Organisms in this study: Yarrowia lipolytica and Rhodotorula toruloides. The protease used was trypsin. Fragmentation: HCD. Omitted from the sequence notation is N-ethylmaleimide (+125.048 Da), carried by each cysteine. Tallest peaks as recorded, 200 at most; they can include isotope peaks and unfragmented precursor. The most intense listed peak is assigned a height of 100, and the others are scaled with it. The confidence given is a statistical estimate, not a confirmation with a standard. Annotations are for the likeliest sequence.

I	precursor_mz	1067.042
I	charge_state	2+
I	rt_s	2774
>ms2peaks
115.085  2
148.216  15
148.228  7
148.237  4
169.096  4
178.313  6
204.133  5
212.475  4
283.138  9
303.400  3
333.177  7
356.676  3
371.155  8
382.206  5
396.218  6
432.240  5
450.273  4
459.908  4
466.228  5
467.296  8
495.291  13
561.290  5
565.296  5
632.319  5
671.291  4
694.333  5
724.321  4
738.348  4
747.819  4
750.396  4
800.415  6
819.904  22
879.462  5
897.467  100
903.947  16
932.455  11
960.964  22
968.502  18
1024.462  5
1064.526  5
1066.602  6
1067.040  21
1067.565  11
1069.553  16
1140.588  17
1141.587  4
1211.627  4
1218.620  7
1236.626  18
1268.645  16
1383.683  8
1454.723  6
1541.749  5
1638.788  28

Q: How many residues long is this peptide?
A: Its length is 24 residues.

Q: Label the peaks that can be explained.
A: [(204.133, "y2 +GK"), (333.177, "y3 +E"), (432.240, "y4 +V"), (561.290, "y5 +E"), (632.319, "y6 +A"), (800.415, "y8 +PA"), (897.467, "y9 +P"), (968.502, "y10 +A"), (1069.553, "y11 +T"), (1140.588, "y12 +A"), (1211.627, "y13 +A"), (1268.645, "y14 +G"), (1383.683, "y15 +D"), (1454.723, "y16 +A"), (1541.749, "y17 +S"), (1638.788, "y18 +P"), (819.904, "y18++"), (903.947, "y20++ +PA"), (932.455, "y21++ +G"), (960.964, "y22++ +G"), (495.291, "b6"), (1064.526, "b13"), (1236.626, "b15 +TA"), (879.462, "y9-H2O"), (1218.620, "b15-H2O"), (467.296, "a6"), (1067.040, "prec++"), (169.096, "int(PA)"), (283.138, "int(GGPA)"), (371.155, "int(PSAD)"), (466.228, "int(PPAAE)"), (565.296, "int(PPAAEV)"), (1141.587, "y12 13C")]

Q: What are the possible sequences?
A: IVGGPAPSADGAATAPPAAEVEGK
P(correct): 99%

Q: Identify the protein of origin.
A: BY PROTMAP: gi|472581542|gb|EMS19276.1| DDHD domain containing protein [Rhodosporidium toruloides NP11] gi|647397005|emb|CDR39772.1| RHTO0S04e09120g1_1 [Rhodosporidium toruloides] (FGENESH: predicted gene_1.368, A0A0K3C754, Rhodotorula toruloides), residues 427 to 450.

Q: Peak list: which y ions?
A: y2, y3, y4, y5, y6, y8, y9, y10, y11, y12, y13, y14, y15, y16, y17, y18, y20, y21 and y22.

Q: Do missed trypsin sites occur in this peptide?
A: No missed cleavages.